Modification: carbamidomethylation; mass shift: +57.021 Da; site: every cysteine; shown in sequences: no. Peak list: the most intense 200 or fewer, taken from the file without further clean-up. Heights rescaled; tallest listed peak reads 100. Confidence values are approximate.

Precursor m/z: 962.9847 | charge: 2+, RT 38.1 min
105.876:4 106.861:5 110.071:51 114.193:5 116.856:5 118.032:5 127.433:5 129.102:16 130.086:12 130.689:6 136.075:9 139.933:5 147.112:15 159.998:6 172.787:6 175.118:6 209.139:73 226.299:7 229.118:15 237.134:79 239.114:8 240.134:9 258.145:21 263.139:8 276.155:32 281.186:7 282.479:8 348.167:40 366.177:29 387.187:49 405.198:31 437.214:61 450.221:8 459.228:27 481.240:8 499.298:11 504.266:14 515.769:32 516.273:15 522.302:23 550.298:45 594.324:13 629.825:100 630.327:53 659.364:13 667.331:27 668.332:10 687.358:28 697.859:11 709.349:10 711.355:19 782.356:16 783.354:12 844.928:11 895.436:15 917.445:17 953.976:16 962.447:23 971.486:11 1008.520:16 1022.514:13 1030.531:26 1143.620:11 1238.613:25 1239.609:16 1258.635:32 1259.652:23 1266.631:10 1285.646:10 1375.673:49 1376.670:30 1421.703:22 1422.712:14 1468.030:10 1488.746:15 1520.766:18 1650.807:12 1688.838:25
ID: HVEAIHTELIDYVEEK
Match probability: 0.99
Other possibilities: n/a
PTMs: none
Mass error: -1.5 ppm
Bond coverage: 13 of 15
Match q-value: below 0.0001
Neutral mass: 1923.955 Da
Residues the ladder does not order: H1-V2, T7-E8
What each peak is: {"110.071": "imm H", "129.102": "y1-H2O", "130.086": "y1-NH3", "136.075": "imm Y", "147.112": "y1", "209.139": "a2", "229.118": "int. VE", "237.134": "b2", "239.114": "int. HT", "258.145": "y2-H2O", "263.139": "int. YV", "276.155": "y2", "348.167": "b3-H2O", "366.177": "b3", "387.187": "y3-H2O", "405.198": "y3", "437.214": "b4", "450.221": "b8-H2O²⁺", "459.228": "b8²⁺", "481.240": "int. IHTE", "504.266": "y4", "515.769": "b9²⁺", "516.273": "b9²⁺ iso1", "522.302": "a5", "550.298": "b5", "629.825": "b11²⁺", "630.327": "b11²⁺ iso1", "659.364": "a6", "667.331": "y5", "668.332": "y5 iso1", "687.358": "b6", "711.355": "b12²⁺", "782.356": "y6", "783.354": "y6 iso1", "844.928": "y14²⁺", "895.436": "y7", "917.445": "b8", "953.976": "parent-H2O²⁺", "1008.520": "y8", "1030.531": "b9", "1143.620": "b10", "1238.613": "y10", "1239.609": "y10 iso1", "1258.635": "b11", "1375.673": "y11", "1376.670": "y11 iso1", "1421.703": "b12", "1422.712": "b12 iso1", "1488.746": "y12", "1520.766": "b13", "1688.838": "y14"}

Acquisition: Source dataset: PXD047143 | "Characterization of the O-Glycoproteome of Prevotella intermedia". Derived from Prevotella intermedia ATCC 25611 = DSM 20706. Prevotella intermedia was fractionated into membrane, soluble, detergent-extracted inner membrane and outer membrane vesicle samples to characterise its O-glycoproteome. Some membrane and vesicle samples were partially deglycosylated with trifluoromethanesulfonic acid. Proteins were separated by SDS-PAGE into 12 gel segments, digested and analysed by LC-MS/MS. Experimental condition: strain: ATCC 25611. Digested with trypsin. Which instrument? Orbitrap Fusion Lumos.